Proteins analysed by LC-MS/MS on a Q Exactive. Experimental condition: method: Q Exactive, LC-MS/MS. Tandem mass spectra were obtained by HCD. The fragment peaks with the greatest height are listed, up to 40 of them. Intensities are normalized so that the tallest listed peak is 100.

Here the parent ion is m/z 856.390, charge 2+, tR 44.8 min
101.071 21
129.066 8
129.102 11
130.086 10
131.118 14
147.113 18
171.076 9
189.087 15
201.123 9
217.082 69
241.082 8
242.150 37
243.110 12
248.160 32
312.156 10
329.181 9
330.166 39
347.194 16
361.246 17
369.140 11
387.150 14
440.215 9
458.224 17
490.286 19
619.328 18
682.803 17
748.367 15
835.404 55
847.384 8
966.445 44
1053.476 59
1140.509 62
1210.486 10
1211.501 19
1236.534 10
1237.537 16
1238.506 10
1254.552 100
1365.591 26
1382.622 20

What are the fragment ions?
147.11 [y1+], 248.16 [y2+], 361.25 [y3+], 490.29 [y4+], 619.33 [y5+], 748.37 [y6+], 835.40 [y7+], 966.45 [y8+], 1053.48 [y9+], 1140.51 [y10+], 1254.55 [y11+], 1382.62 [y12+], 217.08 [b2+], 330.17 [b3+], 458.22 [b4+], 129.10 [y1-H2O+], 130.09 [y1-NH3+], 1236.53 [y11-H2O+], 1365.59 [y12-NH3+], 682.80 [y12-H2O++], 312.16 [b3-H2O+], 440.22 [b4-H2O+], 189.09 [a2+], 847.38 [precursor-H2O++], 242.15 [LQ internal], 243.11 [QN internal], 101.07 [imm. Q]

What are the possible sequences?
TDLQNSSMSEEELTK
Match probability: 0.99

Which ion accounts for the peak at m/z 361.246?
The peak at m/z 361.246 is y3+: the last 3 residues (LTK), charge 1+.

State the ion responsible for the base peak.
The signal at m/z 1254.552 is annotated y11+: the last 11 residues (NSSMSEEELTK), charge 1+.

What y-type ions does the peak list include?
y1, y2, y3, y4, y5, y6, y7, y8, y9, y10, y11 and y12.

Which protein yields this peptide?
Peroxisomal biogenesis factor 19 (PEX19, P40855), residues 141 to 155.